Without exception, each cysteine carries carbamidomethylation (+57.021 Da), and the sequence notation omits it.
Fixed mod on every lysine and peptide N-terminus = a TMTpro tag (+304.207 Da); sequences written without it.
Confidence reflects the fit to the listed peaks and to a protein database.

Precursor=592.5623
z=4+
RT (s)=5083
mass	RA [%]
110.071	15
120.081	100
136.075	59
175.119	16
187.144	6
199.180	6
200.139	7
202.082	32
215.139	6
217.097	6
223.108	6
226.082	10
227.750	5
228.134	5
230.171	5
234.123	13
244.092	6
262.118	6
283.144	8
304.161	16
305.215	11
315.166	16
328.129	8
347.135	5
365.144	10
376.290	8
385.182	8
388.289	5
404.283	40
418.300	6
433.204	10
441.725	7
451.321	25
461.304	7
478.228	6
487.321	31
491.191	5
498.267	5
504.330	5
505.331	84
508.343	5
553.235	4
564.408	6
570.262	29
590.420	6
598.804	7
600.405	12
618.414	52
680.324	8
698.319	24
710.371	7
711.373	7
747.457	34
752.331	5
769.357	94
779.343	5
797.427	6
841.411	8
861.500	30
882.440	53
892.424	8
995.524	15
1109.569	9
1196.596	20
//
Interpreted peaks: 175.119: y1 +R, 304.161: y2 +E, 433.204: y3 +E, 570.262: y4 +H, 698.319: y5 +Q, 769.357: y6 +A, 385.182: y6(2+), 882.440: y7 +I, 441.725: y7(2+), 995.524: y8 +L, 498.267: y8(2+), 1109.569: y9 +N, 1196.596: y10 +S, 598.804: y10(2+), 404.283: b1 +V, 505.331: b2 +T, 618.414: b3 +L, 747.457: b4 +E, 861.500: b5 +N, 553.235: y4-17, 752.331: y6-17, 487.321: b2-18, 600.405: b3-18, 376.290: a1, 590.420: a3, 187.144: internal TL-28, 200.139: internal NL-28, 202.082: internal SN, 215.139: internal TL, 226.082: internal EN-18, 228.134: internal NL, 234.123: internal NF-28, 244.092: internal EN, 262.118: internal NF, 315.166: internal SNL, 347.135: internal YSN-18, 365.144: internal YSN, 478.228: internal YSNL, 110.071: imm H, 120.081: imm F, 136.075: imm Y, 305.215: whole tag
Rank 1: VTLENFYSNLIAQHEER, probability 99%
Monoisotopic mass: 2366.2191 Da | Mass error: +0.4 ppm | Explained intensity: 86% | Backbone bonds with an ion: 15 of 16 | From protein: Serine/threonine-protein kinase 38 (STK38, Q15208) | Residues: 25-41 | Measured neutral mass: 2366.220 Da

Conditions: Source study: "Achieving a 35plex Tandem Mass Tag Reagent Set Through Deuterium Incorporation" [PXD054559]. The sample was taken from Homo sapiens. Recorded for this sample: material: cells. Proteins were digested with trypsin. Peptides were fragmented with HCD.